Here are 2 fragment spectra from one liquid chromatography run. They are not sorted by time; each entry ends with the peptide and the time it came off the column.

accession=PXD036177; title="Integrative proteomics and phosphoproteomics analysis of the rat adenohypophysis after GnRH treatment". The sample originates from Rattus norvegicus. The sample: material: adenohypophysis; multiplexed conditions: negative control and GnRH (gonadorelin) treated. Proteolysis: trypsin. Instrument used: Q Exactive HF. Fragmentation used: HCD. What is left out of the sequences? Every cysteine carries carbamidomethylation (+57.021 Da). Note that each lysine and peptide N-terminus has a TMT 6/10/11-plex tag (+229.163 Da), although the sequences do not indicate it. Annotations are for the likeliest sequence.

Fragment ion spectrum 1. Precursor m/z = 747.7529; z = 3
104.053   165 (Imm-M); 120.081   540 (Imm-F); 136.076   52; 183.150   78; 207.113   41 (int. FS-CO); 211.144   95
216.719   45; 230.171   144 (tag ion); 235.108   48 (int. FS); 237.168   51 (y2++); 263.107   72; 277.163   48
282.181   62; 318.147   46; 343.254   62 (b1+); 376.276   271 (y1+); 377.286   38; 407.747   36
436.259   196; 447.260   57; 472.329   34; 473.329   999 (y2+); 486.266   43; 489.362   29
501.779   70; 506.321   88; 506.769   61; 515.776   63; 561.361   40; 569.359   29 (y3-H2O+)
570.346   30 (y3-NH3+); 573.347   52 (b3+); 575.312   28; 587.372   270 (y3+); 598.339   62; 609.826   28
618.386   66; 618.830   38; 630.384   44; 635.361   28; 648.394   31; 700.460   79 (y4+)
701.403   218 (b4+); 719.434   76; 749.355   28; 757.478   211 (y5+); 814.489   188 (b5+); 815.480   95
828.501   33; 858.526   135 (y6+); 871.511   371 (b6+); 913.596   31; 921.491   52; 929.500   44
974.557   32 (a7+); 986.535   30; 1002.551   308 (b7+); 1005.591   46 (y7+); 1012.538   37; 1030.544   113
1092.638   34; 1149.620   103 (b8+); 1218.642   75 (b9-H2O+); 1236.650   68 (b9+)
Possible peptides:
1. ITEQIGMFSFTGLNPK (secure)
RT: 51.8 min

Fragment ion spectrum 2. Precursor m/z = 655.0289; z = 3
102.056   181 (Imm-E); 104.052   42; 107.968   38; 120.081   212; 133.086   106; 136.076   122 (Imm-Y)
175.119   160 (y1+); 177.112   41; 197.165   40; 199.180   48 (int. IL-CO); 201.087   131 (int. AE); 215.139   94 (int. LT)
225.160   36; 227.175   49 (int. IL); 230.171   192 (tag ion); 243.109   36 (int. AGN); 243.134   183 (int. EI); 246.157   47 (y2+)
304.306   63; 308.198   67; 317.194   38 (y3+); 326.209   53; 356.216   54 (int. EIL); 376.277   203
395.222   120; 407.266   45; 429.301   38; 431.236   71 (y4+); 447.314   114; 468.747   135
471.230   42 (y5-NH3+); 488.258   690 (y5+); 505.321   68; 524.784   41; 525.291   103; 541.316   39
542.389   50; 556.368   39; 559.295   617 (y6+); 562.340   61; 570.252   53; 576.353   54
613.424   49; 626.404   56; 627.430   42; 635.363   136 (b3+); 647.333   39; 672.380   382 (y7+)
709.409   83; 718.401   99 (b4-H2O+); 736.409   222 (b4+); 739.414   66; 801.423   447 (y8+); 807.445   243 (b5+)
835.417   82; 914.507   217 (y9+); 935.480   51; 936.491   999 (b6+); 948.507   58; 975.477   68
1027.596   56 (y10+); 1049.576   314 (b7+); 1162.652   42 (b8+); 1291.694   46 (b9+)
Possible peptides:
1. EYLTAEILELAGNAAR (secure)
RT: 54.2 min